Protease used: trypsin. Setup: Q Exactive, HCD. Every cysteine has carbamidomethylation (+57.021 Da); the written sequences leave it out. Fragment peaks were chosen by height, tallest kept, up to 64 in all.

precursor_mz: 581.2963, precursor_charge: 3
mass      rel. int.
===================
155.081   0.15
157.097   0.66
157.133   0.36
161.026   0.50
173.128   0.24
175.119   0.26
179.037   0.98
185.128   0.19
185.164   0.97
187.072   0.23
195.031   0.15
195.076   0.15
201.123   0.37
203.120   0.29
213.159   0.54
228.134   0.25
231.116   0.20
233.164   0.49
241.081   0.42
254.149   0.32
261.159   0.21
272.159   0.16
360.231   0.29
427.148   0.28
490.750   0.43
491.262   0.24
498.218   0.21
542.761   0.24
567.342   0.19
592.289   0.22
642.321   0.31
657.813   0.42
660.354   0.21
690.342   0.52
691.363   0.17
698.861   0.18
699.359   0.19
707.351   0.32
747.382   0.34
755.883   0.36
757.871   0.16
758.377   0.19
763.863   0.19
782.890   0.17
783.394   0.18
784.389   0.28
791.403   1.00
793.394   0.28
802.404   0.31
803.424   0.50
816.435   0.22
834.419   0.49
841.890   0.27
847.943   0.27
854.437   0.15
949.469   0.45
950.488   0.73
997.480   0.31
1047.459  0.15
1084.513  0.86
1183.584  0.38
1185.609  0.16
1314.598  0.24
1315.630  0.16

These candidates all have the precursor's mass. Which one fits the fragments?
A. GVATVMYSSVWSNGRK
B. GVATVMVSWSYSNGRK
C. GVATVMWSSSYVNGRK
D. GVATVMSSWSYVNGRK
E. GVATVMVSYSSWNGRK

E; GVATVMVSYSSWNGRK.

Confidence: secure
Peaks accounted for:
- 157.10: b2
- 228.13: b3
- 254.15: VAT-H2O internal
- 272.16: VAT internal
- 360.23: y3
- 542.76: y9(2+)
- 592.29: y10(2+)
- 657.81: y11(2+)
- 660.35: y5
- 707.35: y12(2+)
- 747.38: y6
- 757.87: y13(2+)
- 758.38: y13(2+) M+1
- 784.39: y14-H2O(2+)
- 793.39: y14(2+)
- 834.42: y7
- 997.48: y8
- 1084.51: y9
- 1183.58: y10